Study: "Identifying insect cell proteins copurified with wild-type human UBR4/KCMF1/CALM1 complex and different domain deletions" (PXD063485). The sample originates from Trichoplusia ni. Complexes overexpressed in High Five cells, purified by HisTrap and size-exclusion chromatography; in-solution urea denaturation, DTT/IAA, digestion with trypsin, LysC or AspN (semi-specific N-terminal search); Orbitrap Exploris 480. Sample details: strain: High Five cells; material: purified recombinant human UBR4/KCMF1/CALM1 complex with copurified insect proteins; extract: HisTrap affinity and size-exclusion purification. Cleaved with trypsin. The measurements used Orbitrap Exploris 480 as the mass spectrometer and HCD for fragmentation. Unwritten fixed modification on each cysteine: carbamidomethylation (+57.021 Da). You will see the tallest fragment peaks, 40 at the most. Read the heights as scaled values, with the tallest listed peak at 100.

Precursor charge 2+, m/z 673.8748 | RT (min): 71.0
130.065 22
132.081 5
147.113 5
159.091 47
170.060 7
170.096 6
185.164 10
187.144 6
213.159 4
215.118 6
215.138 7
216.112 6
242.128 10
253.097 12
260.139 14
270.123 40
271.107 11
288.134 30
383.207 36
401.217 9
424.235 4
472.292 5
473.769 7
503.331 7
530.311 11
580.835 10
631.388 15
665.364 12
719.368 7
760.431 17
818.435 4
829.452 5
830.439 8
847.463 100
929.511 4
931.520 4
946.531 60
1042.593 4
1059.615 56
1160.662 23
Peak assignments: 147.113: y1 +K, 503.331: y4 +SRL, 631.388: y5 +Q, 760.431: y6 +E, 847.463: y7 +S, 424.235: y7 2+, 946.531: y8 +V, 473.769: y8 2+, 1059.615: y9 +L, 530.311: y9 2+, 1160.662: y10 +T, 580.835: y10 2+, 288.134: b2 +WT, 401.217: b3 +L, 829.452: y7-H2O, 830.439: y7-NH3, 929.511: y8-NH3, 1042.593: y9-NH3, 270.123: b2-H2O, 383.207: b3-H2O, 260.139: a2, 665.364: p-NH3 2+, 185.164: int LV-CO, 187.144: int TL-CO, 213.159: int LV, 215.138: int TL, 159.091: immonium W
Peptide: WTLVSEQSRLK
Probability correct: 99%
Also possible: none in contention
Mods: none
Precursor error: -0.3 ppm
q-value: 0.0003
Observed mass: 1345.735 Da
Termini: one end was not made by the enzyme
Order not shown by the fragments: S8-L10